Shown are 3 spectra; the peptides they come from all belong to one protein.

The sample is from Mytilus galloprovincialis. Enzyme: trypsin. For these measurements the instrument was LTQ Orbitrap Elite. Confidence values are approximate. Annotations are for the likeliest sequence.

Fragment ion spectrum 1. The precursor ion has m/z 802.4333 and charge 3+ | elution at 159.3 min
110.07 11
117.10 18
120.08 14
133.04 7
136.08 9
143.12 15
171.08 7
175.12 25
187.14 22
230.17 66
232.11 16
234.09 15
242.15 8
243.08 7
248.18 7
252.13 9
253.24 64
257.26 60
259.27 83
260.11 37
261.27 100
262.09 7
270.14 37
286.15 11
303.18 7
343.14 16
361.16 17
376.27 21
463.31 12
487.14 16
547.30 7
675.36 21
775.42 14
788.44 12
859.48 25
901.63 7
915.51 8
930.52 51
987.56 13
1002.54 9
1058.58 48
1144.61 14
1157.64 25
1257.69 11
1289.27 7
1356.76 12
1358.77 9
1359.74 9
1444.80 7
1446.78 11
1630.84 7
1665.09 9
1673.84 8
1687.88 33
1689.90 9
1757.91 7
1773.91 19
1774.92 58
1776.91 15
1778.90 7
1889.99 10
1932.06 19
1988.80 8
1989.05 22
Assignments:
230.17 → whole tag
930.52 → y(8)
1058.58 → y(9)
260.11 → b(2)
175.12 → y(1)
859.48 → y(7)
1157.64 → y(10)
675.36 → y(5)
1932.06 → y(16)
361.16 → b(3)
232.11 → a(2)
343.14 → b(3)-H2O
1144.61 → y(19)-H2O++
788.44 → y(6)
286.15 → y(2)-NH3
547.30 → y(4)
133.04 → Imm-C(cam)
303.18 → y(2)
Candidates, best first: {"VC[Carbamidomethyl]TISGASDK[TMT6plex]VQAAIQMIQR": "99%"}

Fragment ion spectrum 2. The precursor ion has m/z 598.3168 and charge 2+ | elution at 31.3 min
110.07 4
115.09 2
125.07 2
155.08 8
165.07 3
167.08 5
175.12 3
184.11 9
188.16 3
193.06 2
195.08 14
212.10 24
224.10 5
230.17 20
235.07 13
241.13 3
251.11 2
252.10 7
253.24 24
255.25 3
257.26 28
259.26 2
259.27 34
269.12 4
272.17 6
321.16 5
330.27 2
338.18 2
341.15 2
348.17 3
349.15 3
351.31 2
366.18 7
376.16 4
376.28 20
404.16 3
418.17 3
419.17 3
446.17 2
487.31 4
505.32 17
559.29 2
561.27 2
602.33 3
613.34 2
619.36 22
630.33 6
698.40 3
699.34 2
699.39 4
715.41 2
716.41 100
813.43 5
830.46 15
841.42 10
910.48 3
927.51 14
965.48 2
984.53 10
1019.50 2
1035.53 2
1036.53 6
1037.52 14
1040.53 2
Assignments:
716.41 → y(4)
212.10 → b(2)
619.36 → y(3)
376.28 → y(1)
230.17 → whole tag
505.32 → y(2)
830.46 → y(5)
195.08 → b(2)-NH3
927.51 → y(6)
984.53 → y(7)
184.11 → a(2)
155.08 → int(PG)
252.10 → b(3)-NH3
366.18 → b(4)
813.43 → y(5)-NH3
699.39 → y(4)-NH3
269.12 → b(3)
487.31 → y(2)-H2O
602.33 → y(3)-NH3
349.15 → b(4)-NH3
241.13 → a(3)
698.40 → y(4)-H2O
910.48 → y(6)-NH3
348.17 → b(4)-H2O
338.18 → a(4)
341.15 → int(PNE)
251.11 → b(3)-H2O
Candidates, best first: {"NPGPNPNEK[TMT6plex]": "99%"}

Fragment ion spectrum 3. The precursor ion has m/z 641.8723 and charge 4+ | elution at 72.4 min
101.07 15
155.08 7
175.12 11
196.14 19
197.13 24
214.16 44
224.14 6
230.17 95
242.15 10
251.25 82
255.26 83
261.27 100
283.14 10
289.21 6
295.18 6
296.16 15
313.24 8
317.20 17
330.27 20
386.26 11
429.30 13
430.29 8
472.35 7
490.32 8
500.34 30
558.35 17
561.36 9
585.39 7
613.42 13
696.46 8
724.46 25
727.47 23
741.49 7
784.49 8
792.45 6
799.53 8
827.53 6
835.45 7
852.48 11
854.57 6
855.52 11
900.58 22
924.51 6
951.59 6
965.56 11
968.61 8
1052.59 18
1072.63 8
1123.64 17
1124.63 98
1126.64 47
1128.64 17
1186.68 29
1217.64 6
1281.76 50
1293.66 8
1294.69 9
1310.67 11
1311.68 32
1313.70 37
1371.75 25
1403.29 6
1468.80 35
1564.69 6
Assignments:
230.17 → whole tag
1126.64 → y(18)++
214.16 → a(2)
1468.80 → y(13)
500.34 → int(AAK[TMT6plex])
1186.68 → y(10)
724.46 → b(5)-NH3
1371.75 → y(12)
900.58 → y(6)
296.16 → b(3)-NH3
101.07 → a(1)
613.42 → int(IAAK[TMT6plex])
175.12 → y(1)
283.14 → int(QPG)
242.15 → b(2)
1072.63 → y(8)
799.53 → y(5)
968.61 → b(7)
741.49 → b(5)
585.39 → int(K[TMT6plex]IN)
951.59 → b(7)-NH3
295.18 → b(3)-H2O
224.14 → b(2)-H2O
854.57 → b(6)
Candidates, best first: {"QIAAK[TMT6plex]INQPGQGGGDTGPLK[TMT6plex]R": "99%"}

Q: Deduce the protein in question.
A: Far upstream element-binding protein (MGAL_10B027877, A0A8B6FWW3).

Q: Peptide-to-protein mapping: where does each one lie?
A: QIAAKINQPGQGGGDTGPLKR (25-45), VCTISGASDKVQAAIQMIQR (347-366), NPGPNPNEK (460-468).

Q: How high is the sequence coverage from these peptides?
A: Residues covered: 50; residues in the protein: 727; coverage: 7%.